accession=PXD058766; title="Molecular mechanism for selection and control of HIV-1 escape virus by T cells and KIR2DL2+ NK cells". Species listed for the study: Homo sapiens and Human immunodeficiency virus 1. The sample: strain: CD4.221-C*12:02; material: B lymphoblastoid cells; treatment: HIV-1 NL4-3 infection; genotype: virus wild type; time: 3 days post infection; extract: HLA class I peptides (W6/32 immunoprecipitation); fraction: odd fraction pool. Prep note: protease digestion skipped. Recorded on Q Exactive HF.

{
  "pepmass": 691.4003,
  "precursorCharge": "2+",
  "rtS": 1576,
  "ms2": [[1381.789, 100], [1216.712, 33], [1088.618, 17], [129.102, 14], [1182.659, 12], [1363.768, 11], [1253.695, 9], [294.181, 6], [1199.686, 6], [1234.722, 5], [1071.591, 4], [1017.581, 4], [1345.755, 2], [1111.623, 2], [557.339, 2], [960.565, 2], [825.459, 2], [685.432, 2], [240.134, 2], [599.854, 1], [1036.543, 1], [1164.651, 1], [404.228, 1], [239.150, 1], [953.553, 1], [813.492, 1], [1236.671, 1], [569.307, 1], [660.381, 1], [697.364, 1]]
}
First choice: KAAGTKKQFQKF (near certain)
Modifications: none
Elemental formula: C64H104N18O16
Theoretical neutral mass: 1380.7878 Da
Precursor error: -1.2 ppm
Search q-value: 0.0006
Protein: Small ribosomal subunit protein uS17 (RPS11, P62280)
Position in protein: 147-158
Protein's organism: Homo sapiens
Precursor neutral mass: 1380.786 Da
Residues whose order the peaks leave open: G4-T5
What each peak is: 294.181 y2 | 404.228 y3-18 | 557.339 b6 | 569.307 y4 | 599.854 b11-18^2+ | 685.432 b7 | 697.364 y5 | 813.492 b8 | 825.459 y6 | 953.553 y7 | 960.565 b9 | 1071.591 b10-17 | 1088.618 b10 | 1111.623 y9 | 1164.651 y10-18 | 1182.659 y10 | 1199.686 b11-17 | 1216.712 b11 | 1236.671 y11-17 | 1253.695 y11 | 1381.789 precursor